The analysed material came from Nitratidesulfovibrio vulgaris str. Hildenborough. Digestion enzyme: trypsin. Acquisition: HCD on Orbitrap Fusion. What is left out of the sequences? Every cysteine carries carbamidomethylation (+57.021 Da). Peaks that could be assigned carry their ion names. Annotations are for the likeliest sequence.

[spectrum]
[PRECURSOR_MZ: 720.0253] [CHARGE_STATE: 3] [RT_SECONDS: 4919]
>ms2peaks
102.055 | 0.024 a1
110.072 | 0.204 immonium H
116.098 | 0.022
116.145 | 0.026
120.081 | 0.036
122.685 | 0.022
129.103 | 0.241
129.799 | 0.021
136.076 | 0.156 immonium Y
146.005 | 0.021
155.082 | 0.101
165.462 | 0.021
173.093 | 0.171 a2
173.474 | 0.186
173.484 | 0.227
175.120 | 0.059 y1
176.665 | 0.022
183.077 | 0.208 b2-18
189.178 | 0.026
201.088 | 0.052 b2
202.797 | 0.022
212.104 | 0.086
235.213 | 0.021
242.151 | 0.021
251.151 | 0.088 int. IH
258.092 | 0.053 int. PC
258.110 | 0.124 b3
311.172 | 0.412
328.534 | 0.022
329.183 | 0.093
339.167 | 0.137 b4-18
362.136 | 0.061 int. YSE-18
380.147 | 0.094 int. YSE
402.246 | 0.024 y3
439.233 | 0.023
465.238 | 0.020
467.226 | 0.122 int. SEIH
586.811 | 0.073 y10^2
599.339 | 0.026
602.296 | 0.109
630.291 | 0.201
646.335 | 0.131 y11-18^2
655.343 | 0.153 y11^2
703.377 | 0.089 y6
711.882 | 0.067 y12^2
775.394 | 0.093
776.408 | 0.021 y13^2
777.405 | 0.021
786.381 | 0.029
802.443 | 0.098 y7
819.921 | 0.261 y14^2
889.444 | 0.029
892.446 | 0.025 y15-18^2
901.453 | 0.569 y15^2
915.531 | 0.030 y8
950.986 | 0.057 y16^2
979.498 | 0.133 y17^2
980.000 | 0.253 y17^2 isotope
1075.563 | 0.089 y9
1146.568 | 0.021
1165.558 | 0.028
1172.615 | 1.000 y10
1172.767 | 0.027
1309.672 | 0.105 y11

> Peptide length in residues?
Number of residues: 19.

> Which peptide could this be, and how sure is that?
  EAGVYSEIHPCIVTAEQVR 0.99

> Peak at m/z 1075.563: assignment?
The peak at m/z 1075.563 is the ion y9, which here means the last 9 residues (CIVTAEQVR), charge 1+.